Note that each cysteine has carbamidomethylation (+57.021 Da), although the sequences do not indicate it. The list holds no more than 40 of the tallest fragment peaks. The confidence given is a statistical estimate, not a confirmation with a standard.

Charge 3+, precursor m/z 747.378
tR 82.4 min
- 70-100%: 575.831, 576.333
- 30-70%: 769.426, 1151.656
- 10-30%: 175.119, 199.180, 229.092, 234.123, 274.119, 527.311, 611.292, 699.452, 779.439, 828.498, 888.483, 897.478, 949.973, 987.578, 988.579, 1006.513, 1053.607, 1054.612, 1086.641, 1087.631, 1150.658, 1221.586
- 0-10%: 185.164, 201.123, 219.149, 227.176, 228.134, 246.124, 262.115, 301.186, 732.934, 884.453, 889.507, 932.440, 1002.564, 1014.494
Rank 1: NNIMDDPFIREHIEDLLR
Probability correct: 0.90
Mods: none
Calculated mass: 2239.1056 Da
Matched intensity: 17%
Bonds covered: 5 of 17
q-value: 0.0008
Protein: COP9 signalosome complex subunit 2 (100120074, A0A7M7GLA0)
Residues: 336-353
Precursor neutral mass: 2239.112 Da
Order not fixed by the main ion series: P7-L17
Labelled peaks: 175.12: y1; 229.09: b2; 769.43: y12++; 884.45: y14++; 949.97: y15++; 1006.51: y16++

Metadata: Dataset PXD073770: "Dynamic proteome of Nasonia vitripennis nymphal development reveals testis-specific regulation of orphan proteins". Sample: Nasonia vitripennis. Digestion enzyme: trypsin. The peptides were measured on Q Exactive HF.